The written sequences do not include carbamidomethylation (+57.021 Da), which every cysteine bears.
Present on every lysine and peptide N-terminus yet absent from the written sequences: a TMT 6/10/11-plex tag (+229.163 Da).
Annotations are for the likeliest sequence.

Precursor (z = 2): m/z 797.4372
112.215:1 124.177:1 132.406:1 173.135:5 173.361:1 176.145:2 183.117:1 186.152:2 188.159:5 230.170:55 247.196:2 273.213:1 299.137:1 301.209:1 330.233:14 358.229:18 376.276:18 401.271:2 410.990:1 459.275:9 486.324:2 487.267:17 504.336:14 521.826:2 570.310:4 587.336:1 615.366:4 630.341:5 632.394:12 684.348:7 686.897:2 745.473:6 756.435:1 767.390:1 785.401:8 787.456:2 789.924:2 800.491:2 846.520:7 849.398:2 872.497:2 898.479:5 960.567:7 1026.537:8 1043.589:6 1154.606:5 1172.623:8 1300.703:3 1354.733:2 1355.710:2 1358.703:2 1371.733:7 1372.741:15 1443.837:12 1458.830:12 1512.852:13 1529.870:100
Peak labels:
- 376.276: y1
- 504.336: y2
- 632.394: y3
- 745.473: y4
- 846.520: y5
- 960.567: y6
- 358.229: b1
- 487.267: b2
- 849.398: b5
- 486.324: y2-H2O
- 615.366: y3-NH3
- 570.310: b3-CH4SO
- 684.348: b4-CH4SO
- 785.401: b5-CH4SO
- 898.479: b6-CH4SO
- 1026.537: b7-CH4SO
- 1154.606: b8-CH4SO
- 330.233: a1
- 459.275: a2
- 230.170: tag ion
Call: QEM[+15.9949]NTLQQK - 99%
Modified residues: oxidation on M3
Elemental formula: C61[13C]8H118N16[15N]2O22S
Calculated monoisotopic mass: 1592.8598 Da
Intensity explained: 49%
Cleavages seen: 8 of 8
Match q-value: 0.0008
From protein: Structural maintenance of chromosomes protein 1A (SMC1A, Q14683)
Protein positions: 1001-1009
Species: Homo sapiens
Measured neutral mass: 1592.860 Da

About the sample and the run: organism=Homo sapiens. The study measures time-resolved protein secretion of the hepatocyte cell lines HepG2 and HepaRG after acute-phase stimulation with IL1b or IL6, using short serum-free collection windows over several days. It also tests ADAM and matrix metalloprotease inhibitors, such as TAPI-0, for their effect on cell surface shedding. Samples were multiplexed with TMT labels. Secretomes dried, processed by SP3, digested with trypsin/LysC, TMT-labelled, pooled, high-pH reversed-phase fractionated into 8 fractions; nanoLC C18 50 cm, DDA on Q Exactive Plus or Orbitrap Fusion Lumos. Sample details: material: secretome (cell culture supernatant). Enzymatic digestion was performed using trypsin.